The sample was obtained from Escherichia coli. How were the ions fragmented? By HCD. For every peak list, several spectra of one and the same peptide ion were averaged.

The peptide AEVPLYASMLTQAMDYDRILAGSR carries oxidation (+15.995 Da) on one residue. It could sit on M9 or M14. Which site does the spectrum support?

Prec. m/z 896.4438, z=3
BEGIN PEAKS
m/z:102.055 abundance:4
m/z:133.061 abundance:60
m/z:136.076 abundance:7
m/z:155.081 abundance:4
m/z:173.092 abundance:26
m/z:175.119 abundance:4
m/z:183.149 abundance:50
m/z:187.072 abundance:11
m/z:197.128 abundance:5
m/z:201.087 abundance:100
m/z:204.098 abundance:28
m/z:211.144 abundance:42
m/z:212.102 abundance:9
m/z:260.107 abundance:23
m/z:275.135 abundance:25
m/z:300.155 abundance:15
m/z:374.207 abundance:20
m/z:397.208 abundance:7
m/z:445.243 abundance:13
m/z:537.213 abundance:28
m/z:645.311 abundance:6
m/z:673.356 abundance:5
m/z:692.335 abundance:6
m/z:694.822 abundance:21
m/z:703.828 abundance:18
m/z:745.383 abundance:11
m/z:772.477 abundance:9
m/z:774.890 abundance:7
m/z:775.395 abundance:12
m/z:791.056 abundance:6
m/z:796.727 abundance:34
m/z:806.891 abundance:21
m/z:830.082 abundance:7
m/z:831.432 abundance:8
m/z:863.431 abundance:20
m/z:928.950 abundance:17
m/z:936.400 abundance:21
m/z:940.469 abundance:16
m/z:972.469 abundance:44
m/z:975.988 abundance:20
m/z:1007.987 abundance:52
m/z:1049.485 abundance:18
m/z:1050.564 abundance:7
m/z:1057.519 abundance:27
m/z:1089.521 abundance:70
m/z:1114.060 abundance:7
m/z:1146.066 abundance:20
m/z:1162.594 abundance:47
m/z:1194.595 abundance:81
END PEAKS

Judged by y12++ at 692.335, y14++ at 806.891 and y15++ at 863.431, the fit is to M14 and not to M9. The site is M14, that is, AEVPLYASMLTQAM[+15.9949]DYDRILAGSR.

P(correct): 0.99
Ions assigned: 175.119 y1, 772.477 y7, 1050.564 y9, 692.335 y12++, 806.891 y14++, 863.431 y15++, 928.950 y16++, 972.469 y17++, 1007.987 y18++, 1089.521 y19++, 1146.066 y20++, 1194.595 y21++, 796.727 y21+++, 201.087 b2, 300.155 b3, 397.208 b4, 673.356 b6, 831.432 b8, 774.890 y14-CH4SO++, 940.469 y17-CH4SO++, 975.988 y18-CH4SO++, 1057.519 y19-CH4SO++, 1114.060 y20-CH4SO++, 1162.594 y21-CH4SO++, 173.092 a2, 183.149 int PL-CO, 197.128 int VP, 211.144 int PL, 374.207 int PLY, 445.243 int PLYA, 102.055 imm E, 136.076 imm Y, 775.395 y14-CH4SO++ isotope